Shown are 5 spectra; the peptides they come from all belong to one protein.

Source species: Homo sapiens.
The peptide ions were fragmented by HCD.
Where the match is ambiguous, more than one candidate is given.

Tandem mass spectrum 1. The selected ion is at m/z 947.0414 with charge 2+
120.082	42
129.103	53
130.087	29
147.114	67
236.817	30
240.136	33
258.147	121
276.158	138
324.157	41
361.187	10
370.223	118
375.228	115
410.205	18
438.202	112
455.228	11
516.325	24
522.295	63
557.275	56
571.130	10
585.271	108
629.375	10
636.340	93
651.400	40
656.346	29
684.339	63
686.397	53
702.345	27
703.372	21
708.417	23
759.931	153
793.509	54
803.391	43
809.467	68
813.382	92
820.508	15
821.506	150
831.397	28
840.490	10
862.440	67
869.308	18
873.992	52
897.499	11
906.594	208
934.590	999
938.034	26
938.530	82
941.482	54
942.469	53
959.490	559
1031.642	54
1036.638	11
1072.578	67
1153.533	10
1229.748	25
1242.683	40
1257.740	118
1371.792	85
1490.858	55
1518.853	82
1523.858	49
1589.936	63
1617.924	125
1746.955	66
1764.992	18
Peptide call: VNRPALGILPPENFVEK - near certain
Assignments:
120.082	42	immonium F
129.103	53	y1-H2O
130.087	29	y1-NH3
147.114	67	y1
236.817	30	?
240.136	33	?
258.147	121	y2-H2O
276.158	138	y2
324.157	41	internal-PPE
361.187	10	internal-NFV
370.223	118	b3
375.228	115	y3
410.205	18	?
438.202	112	internal-PPEN
455.228	11	?
516.325	24	b10^2
522.295	63	y4
557.275	56	?
571.130	10	?
585.271	108	internal-PPENF
629.375	10	b12^2
636.340	93	y5
651.400	40	b6
656.346	29	?
684.339	63	internal-PPENFV
686.397	53	b13^2
702.345	27	?
703.372	21	?
708.417	23	b7
759.931	153	b14^2
793.509	54	a8
803.391	43	?
809.467	68	b15^2
813.382	92	?
820.508	15	?
821.506	150	b8
831.397	28	?
840.490	10	y15^2
862.440	67	y7
869.308	18	?
873.992	52	b16^2
897.499	11	y16^2
906.594	208	a9
934.590	999	b9
938.034	26	precursor-H2O^2
938.530	82	precursor-NH3^2
941.482	54	y8-H2O
942.469	53	y8-NH3
959.490	559	y8
1031.642	54	b10
1036.638	11	?
1072.578	67	y9
1153.533	10	?
1229.748	25	a12
1242.683	40	y11
1257.740	118	b12
1371.792	85	b13
1490.858	55	a14
1518.853	82	b14
1523.858	49	y14
1589.936	63	a15
1617.924	125	b15
1746.955	66	b16
1764.992	18	?

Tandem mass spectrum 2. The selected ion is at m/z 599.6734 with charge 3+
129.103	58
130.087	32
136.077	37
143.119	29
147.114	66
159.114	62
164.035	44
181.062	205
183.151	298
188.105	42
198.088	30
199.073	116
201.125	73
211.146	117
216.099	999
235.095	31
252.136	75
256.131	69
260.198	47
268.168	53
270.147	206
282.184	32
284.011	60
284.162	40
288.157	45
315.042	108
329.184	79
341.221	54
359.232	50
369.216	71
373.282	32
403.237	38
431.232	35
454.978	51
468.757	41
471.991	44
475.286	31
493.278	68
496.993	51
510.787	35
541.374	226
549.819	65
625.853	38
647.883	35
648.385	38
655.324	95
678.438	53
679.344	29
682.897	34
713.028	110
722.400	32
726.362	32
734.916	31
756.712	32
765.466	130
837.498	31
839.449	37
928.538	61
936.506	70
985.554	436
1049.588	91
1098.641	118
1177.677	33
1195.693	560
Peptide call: SQISSVPIGYSHPALLK - near certain
Assignments:
129.103	58	y1-H2O
130.087	32	y1-NH3
136.077	37	immonium Y
143.119	29	?
147.114	66	y1
159.114	62	?
164.035	44	?
181.062	205	?
183.151	298	internal-PI-CO
188.105	42	a2
198.088	30	b2-H2O
199.073	116	b2-NH3
201.125	73	internal-IS
211.146	117	internal-PI
216.099	999	b2
235.095	31	?
252.136	75	?
256.131	69	?
260.198	47	y2
268.168	53	internal-PIG
270.147	206	internal-ISS-H2O
282.184	32	internal-PAL
284.011	60	?
284.162	40	internal-SVP
288.157	45	internal-ISS
315.042	108	?
329.184	79	b3
341.221	54	?
359.232	50	?
369.216	71	?
373.282	32	y3
403.237	38	?
431.232	35	internal-PIGY
454.978	51	?
468.757	41	?
471.991	44	?
475.286	31	?
493.278	68	y9^2
496.993	51	?
510.787	35	?
541.374	226	y5
549.819	65	y10^2
625.853	38	?
647.883	35	y12^2
648.385	38	y12^2 13C
655.324	95	internal-PIGYSH
678.438	53	y6
679.344	29	?
682.897	34	?
713.028	110	?
722.400	32	?
726.362	32	?
734.916	31	y14^2
756.712	32	?
765.466	130	y7
837.498	31	?
839.449	37	?
928.538	61	y8
936.506	70	?
985.554	436	y9
1049.588	91	?
1098.641	118	y10
1177.677	33	y11-H2O
1195.693	560	y11

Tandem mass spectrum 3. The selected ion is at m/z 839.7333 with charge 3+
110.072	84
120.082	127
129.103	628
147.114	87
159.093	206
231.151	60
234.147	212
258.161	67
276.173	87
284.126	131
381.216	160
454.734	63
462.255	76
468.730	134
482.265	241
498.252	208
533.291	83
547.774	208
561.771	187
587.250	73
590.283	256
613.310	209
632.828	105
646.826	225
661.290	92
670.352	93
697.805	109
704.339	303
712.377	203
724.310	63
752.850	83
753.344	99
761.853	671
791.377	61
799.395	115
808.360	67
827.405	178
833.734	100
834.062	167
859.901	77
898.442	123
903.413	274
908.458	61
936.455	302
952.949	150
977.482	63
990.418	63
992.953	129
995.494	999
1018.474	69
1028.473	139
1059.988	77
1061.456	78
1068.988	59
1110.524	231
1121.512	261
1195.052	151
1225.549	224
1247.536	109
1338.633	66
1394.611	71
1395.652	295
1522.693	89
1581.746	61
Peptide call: KFWAHEHWGLDDPADVMTFSK - near certain
Assignments:
110.072	84	immonium H
120.082	127	immonium F
129.103	628	y1-H2O
147.114	87	y1
159.093	206	immonium W
231.151	60	?
234.147	212	y2
258.161	67	b2-H2O
276.173	87	b2
284.126	131	internal-DPA
381.216	160	y3
454.734	63	?
462.255	76	b3
468.730	134	b7^2
482.265	241	y4
498.252	208	y9^2
533.291	83	b4
547.774	208	?
561.771	187	b8^2
587.250	73	?
590.283	256	b9^2
613.310	209	y5
632.828	105	?
646.826	225	b10^2
661.290	92	?
670.352	93	b5
697.805	109	?
704.339	303	b11^2
712.377	203	y6
724.310	63	?
752.850	83	b12-H2O^2
753.344	99	b12-NH3^2
761.853	671	b12^2
791.377	61	y14^2
799.395	115	b6
808.360	67	?
827.405	178	y7
833.734	100	precursor-H2O^3
834.062	167	precursor-NH3^3
859.901	77	y15^2
898.442	123	y8
903.413	274	b15^2
908.458	61	a7
936.455	302	b7
952.949	150	b16^2
977.482	63	y9-H2O
990.418	63	?
992.953	129	y17^2
995.494	999	y9
1018.474	69	b17^2
1028.473	139	y18^2
1059.988	77	b18-H2O^2
1061.456	78	?
1068.988	59	b18^2
1110.524	231	y10
1121.512	261	y19^2
1195.052	151	y20^2
1225.549	224	y11
1247.536	109	?
1338.633	66	y12
1394.611	71	?
1395.652	295	y13
1522.693	89	b12
1581.746	61	y14

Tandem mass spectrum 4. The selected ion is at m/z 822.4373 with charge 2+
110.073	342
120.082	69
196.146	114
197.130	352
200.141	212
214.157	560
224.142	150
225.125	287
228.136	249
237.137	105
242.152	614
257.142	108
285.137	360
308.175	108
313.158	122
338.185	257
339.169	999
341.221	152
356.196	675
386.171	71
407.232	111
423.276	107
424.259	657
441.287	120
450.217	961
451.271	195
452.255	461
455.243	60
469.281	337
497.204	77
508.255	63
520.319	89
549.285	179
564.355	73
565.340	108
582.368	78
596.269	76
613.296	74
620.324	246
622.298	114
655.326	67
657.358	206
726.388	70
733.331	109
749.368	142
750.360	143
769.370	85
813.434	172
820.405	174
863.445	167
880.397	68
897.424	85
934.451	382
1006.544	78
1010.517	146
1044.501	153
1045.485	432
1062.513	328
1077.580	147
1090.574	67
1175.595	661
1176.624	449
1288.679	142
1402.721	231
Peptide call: QLNIIQNAEAVHFF - near certain
Assignments:
110.073	342	immonium H
120.082	69	immonium F
196.146	114	?
197.130	352	?
200.141	212	internal-LN-CO
214.157	560	a2
224.142	150	b2-H2O
225.125	287	b2-NH3
228.136	249	internal-LN
237.137	105	internal-VH
242.152	614	b2
257.142	108	internal-HF-CO
285.137	360	internal-HF
308.175	108	internal-AVH
313.158	122	y2
338.185	257	b3-H2O
339.169	999	b3-NH3
341.221	152	internal-LNI
356.196	675	b3
386.171	71	internal-NAEA
407.232	111	?
423.276	107	?
424.259	657	?
441.287	120	a4
450.217	961	y3
451.271	195	b4-H2O
452.255	461	b4-NH3
455.243	60	internal-AVHF
469.281	337	b4
497.204	77	?
508.255	63	?
520.319	89	?
549.285	179	y4
564.355	73	b5-H2O
565.340	108	b5-NH3
582.368	78	b5
596.269	76	?
613.296	74	?
620.324	246	y5
622.298	114	?
655.326	67	?
657.358	206	b12-H2O^2
726.388	70	?
733.331	109	?
749.368	142	y6
750.360	143	?
769.370	85	?
813.434	172	precursor-H2O^2
820.405	174	y7
863.445	167	?
880.397	68	?
897.424	85	?
934.451	382	y8
1006.544	78	b9-H2O
1010.517	146	?
1044.501	153	y9-H2O
1045.485	432	y9-NH3
1062.513	328	y9
1077.580	147	b10-H2O
1090.574	67	?
1175.595	661	y10
1176.624	449	?
1288.679	142	y11
1402.721	231	y12

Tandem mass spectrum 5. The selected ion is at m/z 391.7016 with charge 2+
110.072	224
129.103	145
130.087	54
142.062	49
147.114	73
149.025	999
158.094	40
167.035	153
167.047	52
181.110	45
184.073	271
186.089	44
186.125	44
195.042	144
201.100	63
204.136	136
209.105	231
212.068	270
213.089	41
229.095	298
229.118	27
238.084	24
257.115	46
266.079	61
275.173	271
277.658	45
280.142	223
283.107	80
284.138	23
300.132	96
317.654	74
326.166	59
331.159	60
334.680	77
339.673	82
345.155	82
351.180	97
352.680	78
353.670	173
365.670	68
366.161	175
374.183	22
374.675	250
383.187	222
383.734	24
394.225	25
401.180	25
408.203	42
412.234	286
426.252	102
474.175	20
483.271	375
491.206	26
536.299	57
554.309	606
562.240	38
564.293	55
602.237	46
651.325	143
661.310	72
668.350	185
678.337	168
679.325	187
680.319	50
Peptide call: NNAAHAGK - near certain
Assignments:
110.072	224	immonium H
129.103	145	y1-H2O
130.087	54	y1-NH3
142.062	49	?
147.114	73	y1
149.025	999	?
158.094	40	internal-NA-CO
167.035	153	?
167.047	52	?
181.110	45	internal-AH-CO
184.073	271	?
186.089	44	internal-NA
186.125	44	y2-H2O
195.042	144	?
201.100	63	a2
204.136	136	y2
209.105	231	internal-AH
212.068	270	b2-NH3
213.089	41	?
229.095	298	b2
229.118	27	?
238.084	24	?
257.115	46	?
266.079	61	?
275.173	271	y3
277.658	45	y6^2
280.142	223	internal-AAH
283.107	80	b3-NH3
284.138	23	?
300.132	96	b3
317.654	74	?
326.166	59	y7-NH3^2
331.159	60	?
334.680	77	y7^2
339.673	82	?
345.155	82	?
351.180	97	internal-AAHA
352.680	78	?
353.670	173	?
365.670	68	?
366.161	175	?
374.183	22	?
374.675	250	?
383.187	222	precursor-NH3^2
383.734	24	?
394.225	25	y4-H2O
401.180	25	?
408.203	42	?
412.234	286	y4
426.252	102	?
474.175	20	?
483.271	375	y5
491.206	26	b5-NH3
536.299	57	?
554.309	606	y6
562.240	38	b6-NH3
564.293	55	?
602.237	46	?
651.325	143	y7-NH3
661.310	72	?
668.350	185	y7
678.337	168	?
679.325	187	?
680.319	50	?

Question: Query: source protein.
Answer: 4-aminobutyrate aminotransferase, mitochondrial (ABAT, P80404).

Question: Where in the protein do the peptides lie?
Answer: QLNIIQNAEAVHFF (61-74), SQISSVPIGYSHPALLK (98-114), VNRPALGILPPENFVEK (126-142), KFWAHEHWGLDDPADVMTFSK (337-357), NNAAHAGK (406-413).

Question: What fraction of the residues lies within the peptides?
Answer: 15% of the protein: 77 of 500 residues.